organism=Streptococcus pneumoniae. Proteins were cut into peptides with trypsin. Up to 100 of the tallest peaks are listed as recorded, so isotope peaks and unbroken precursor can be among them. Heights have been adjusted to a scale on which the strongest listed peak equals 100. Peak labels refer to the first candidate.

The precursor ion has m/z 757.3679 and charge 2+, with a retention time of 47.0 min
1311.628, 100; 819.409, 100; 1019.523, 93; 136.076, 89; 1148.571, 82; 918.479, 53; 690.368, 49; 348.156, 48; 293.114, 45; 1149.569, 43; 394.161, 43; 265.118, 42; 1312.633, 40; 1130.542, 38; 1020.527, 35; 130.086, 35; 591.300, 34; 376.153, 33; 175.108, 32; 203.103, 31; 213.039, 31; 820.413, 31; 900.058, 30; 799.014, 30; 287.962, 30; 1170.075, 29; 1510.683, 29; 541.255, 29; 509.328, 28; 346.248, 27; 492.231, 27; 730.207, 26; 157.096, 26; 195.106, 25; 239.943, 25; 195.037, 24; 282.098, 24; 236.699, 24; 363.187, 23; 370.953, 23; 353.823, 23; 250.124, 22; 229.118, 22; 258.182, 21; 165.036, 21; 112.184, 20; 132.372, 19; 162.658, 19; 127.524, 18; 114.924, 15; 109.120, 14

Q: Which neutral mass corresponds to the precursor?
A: Subtract 1.00728 from the m/z and multiply the result by 2: 1512.721 Da.

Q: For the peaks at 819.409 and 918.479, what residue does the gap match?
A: Gap of 99.070 observed, consistent with residue mass 99.068 for valine (V).

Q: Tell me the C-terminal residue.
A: Residue: lysine (K).

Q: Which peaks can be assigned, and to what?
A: y3 +TDK = 363.187, y4 +E = 492.231, y5 +V = 591.300, y6 +V = 690.368, y7 +E = 819.409, y8 +V = 918.479, y9 +T = 1019.523, y10 +E = 1148.571, y11 +Y = 1311.628, b2 +TT = 203.103, y1-NH3 = 130.086, b3-H2O = 348.156, a2 = 175.108, internal-VE = 229.118, internal-TY = 265.118, internal-YE = 293.114, internal-TYE-H2O = 376.153, internal-TYE = 394.161, immonium Y = 136.076, y7 iso1 = 820.413, y9 iso1 = 1020.527, y10 iso1 = 1149.569, y11 iso1 = 1312.633

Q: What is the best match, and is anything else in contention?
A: TTYETVEVVETDK
Match probability: 0.99

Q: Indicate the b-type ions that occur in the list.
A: b2.

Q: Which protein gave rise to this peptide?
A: Zinc metalloprotease ZmpB (zmpB, Q8DQN5), residues 406 to 418.